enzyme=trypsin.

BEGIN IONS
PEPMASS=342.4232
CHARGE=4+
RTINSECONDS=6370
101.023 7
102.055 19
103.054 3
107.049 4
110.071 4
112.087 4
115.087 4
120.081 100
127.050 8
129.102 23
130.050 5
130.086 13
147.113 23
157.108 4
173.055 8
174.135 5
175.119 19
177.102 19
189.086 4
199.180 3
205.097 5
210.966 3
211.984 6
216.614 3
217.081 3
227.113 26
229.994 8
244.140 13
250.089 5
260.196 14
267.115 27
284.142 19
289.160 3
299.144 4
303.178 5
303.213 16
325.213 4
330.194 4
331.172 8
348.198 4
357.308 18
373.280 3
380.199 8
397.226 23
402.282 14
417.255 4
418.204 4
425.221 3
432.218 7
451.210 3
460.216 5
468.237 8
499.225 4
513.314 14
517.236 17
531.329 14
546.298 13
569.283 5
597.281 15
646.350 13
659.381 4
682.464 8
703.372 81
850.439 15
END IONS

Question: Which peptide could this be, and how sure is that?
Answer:
* SRSEGFGDEVKR: 99%

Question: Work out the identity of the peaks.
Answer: y1 = 175.12 | y2 = 303.21 | y3 = 402.28 | y4 = 531.33 | y5 = 646.35 | y6 = 703.37 | y7 = 850.44 | b2 = 244.14 | b3 = 331.17 | b4 = 460.22 | b5 = 517.24 | y1-18 = 157.11 | y4-18 = 513.31 | b2-17 = 227.11 | b5-18 = 499.23 | a3 = 303.18 | a4 = 432.22 | internal GD = 173.06 | internal GF-28 = 177.10 | internal SE-28 = 189.09 | internal GF = 205.10 | internal SE = 217.08 | Imm-E = 102.06 | Imm-R-17 = 112.09 | Imm-F = 120.08

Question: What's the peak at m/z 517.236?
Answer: Ion b5 is the peak at m/z 517.236: the first 5 residues (SRSEG), charge 1+.

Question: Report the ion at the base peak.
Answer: m/z 120.081 is Imm-F: the immonium ion of phenylalanine.